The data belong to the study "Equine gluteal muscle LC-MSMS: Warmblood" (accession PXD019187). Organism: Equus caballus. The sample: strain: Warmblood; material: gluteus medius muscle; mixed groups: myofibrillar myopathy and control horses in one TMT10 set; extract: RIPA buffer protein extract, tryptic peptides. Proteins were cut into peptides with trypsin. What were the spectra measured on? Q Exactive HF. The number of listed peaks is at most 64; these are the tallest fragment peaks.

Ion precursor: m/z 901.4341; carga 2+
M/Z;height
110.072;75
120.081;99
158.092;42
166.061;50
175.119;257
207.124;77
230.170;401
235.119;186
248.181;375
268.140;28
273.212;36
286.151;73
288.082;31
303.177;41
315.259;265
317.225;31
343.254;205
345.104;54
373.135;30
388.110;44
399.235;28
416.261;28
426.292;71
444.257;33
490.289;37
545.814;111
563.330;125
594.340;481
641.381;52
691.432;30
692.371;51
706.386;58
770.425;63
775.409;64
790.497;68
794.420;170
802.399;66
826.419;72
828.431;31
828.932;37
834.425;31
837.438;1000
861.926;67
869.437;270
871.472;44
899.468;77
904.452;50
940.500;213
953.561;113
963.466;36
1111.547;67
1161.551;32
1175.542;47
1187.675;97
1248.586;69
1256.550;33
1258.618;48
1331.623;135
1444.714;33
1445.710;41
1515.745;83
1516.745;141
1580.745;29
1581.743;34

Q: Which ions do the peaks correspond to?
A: 175.119 is y1 +R, 303.177 is y2 +Q, 416.261 is y3 +I, 563.330 is y4 +F, 692.371 is y5 +E, 343.254 is b1 +[TMT6plex]-L, 490.289 is b2 +M[Oxidation], 834.425 is b5 +SQE, 963.466 is b6 +E, 158.092 is y1-NH3, 286.151 is y2-NH3, 399.235 is y3-NH3, 775.409 is y6-CH4SO, 904.452 is y7-CH4SO, 1161.551 is y9-CH4SO, 1248.586 is y10-CH4SO, 426.292 is b2-CH4SO, 641.381 is b4-CH4SO, 770.425 is b5-CH4SO, 899.468 is b6-CH4SO, 1175.542 is b8-CH4SO, 315.259 is a1, 869.437 is prec-CH4SO++, 120.081 is immonium F, 230.170 is whole tag

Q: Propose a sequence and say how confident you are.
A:
1. [TMT6plex]-LM[Oxidation]SQEEM[Oxidation]EFIQR | 99%